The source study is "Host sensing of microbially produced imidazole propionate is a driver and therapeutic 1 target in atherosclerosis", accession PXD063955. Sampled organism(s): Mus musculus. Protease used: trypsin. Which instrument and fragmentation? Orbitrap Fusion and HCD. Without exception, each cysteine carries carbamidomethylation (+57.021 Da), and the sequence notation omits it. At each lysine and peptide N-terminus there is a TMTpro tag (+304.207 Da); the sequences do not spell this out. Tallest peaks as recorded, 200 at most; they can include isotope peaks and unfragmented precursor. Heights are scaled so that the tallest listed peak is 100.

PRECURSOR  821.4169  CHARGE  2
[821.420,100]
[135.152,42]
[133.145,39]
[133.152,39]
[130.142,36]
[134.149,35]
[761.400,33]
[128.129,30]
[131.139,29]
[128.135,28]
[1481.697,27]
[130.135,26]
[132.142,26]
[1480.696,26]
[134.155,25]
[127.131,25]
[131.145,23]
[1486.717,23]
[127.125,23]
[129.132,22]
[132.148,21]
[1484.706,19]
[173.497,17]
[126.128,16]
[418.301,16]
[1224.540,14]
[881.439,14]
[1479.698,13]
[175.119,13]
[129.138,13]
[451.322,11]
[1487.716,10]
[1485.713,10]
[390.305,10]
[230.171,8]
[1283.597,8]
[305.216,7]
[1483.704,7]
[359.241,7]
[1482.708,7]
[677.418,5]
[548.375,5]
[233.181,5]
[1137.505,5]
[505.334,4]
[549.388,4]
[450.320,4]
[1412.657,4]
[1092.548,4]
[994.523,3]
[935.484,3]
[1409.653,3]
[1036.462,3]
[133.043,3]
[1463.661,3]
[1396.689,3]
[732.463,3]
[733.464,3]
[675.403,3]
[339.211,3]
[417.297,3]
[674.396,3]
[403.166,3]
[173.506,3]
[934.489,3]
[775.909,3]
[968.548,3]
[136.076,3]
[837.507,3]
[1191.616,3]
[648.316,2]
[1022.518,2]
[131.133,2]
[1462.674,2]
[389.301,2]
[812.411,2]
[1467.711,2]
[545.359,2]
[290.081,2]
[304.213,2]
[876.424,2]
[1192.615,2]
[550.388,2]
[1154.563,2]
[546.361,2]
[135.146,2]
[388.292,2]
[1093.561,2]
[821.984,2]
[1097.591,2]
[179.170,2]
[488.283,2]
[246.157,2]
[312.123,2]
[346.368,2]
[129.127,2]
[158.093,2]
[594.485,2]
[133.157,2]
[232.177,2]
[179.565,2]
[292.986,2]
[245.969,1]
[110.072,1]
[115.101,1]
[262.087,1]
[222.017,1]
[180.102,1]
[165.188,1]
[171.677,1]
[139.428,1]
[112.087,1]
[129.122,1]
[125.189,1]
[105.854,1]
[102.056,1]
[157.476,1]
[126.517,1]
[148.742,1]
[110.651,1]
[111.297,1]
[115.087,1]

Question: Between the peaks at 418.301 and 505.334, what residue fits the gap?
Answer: The gap is 87.033, which matches serine (S), residue mass 87.032.

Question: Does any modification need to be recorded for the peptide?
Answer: No modifications to list.

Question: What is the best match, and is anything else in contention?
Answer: LSTCDLCEIAR (99%)

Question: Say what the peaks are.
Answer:
* 821.420 = prec++
* 135.152 = tag reporter
* 133.145 = tag reporter
* 133.152 = tag reporter
* 130.142 = tag reporter
* 134.149 = tag reporter
* 761.400 = y6
* 128.129 = tag reporter
* 131.139 = tag reporter
* 128.135 = tag reporter
* 130.135 = tag reporter
* 132.142 = tag reporter
* 134.155 = tag reporter
* 127.131 = tag reporter
* 131.145 = tag reporter
* 127.125 = tag reporter
* 129.132 = tag reporter
* 132.148 = tag reporter
* 126.128 = tag reporter
* 418.301 = b1
* 1224.540 = y10
* 881.439 = b5
* 175.119 = y1
* 129.138 = tag reporter
* 390.305 = a1
* 1283.597 = b8
* 305.216 = cleaved tag
* 359.241 = y3
* 1137.505 = y9
* 505.334 = b2
* 994.523 = b6
* 1036.462 = y8
* 133.043 = imm(C(cam))
* 1396.689 = b9
* 403.166 = int(LCE)
* 648.316 = y5
* 131.133 = tag reporter
* 812.411 = prec-H2O++
* 1467.711 = b10
* 876.424 = y7
* 1154.563 = b7
* 135.146 = tag reporter
* 488.283 = y4
* 246.157 = y2
* 129.127 = tag reporter
* 158.093 = y1-NH3
* 133.157 = tag reporter
* 112.087 = imm(R-NH3)
* 102.056 = imm(E)
Looks chimeric with: LQEMESAVK [z=2] - y1 451.322, b2 546.361, y2 550.388, b3 675.403, y5 837.507, b5 935.484, y6 968.548, b6 1022.518, b7 1093.561, y7 1097.591